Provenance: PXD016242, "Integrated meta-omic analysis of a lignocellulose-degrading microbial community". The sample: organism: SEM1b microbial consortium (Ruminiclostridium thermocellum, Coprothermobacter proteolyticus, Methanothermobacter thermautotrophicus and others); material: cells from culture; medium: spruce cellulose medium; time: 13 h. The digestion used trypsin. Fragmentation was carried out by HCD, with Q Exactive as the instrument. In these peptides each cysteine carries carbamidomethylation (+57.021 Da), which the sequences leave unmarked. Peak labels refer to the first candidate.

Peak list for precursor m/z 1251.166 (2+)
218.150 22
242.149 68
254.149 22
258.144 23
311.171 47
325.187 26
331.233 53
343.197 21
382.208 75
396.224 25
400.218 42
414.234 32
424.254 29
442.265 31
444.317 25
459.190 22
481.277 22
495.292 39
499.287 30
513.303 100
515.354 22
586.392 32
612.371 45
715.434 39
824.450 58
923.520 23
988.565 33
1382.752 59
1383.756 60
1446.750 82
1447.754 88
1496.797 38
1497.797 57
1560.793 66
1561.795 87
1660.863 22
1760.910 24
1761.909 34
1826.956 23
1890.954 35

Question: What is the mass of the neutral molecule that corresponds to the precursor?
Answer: 2500.317 Da, from (m/z − 1.00728) × 2.

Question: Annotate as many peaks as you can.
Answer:
| m/z | ion |
|---|---|
| 218.15 | y2+ |
| 242.15 | b3+ |
| 258.14 | int. SAV |
| 311.17 | int. VNP |
| 331.23 | y3+ |
| 343.20 | int. AALS |
| 424.25 | b5-H2O+ |
| 442.27 | b5+ |
| 444.32 | y4+ |
| 459.19 | int. PDM[Oxidation]V |
| 495.29 | b6-H2O+ |
| 513.30 | b6+ |
| 515.35 | y5+ |
| 586.39 | y6+ |
| 612.37 | b7+ |
| 715.43 | y7+ |
| 824.45 | b9-H2O+ |
| 923.52 | b10-H2O+ |
| 988.57 | y10+ |
| 1382.75 | y14-CH4SO+ |
| 1383.76 | y14-CH4SO+ M+1 |
| 1446.75 | y14+ |
| 1447.75 | y14+ M+1 |
| 1496.80 | y15-CH4SO+ |
| 1497.80 | y15-CH4SO+ M+1 |
| 1560.79 | y15+ |
| 1561.80 | y15+ M+1 |
| 1760.91 | y17+ |
| 1761.91 | y17+ M+1 |

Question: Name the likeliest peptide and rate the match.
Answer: VAALSAVETVNPDM[Oxidation]VSSVEAAILAK, probability 99%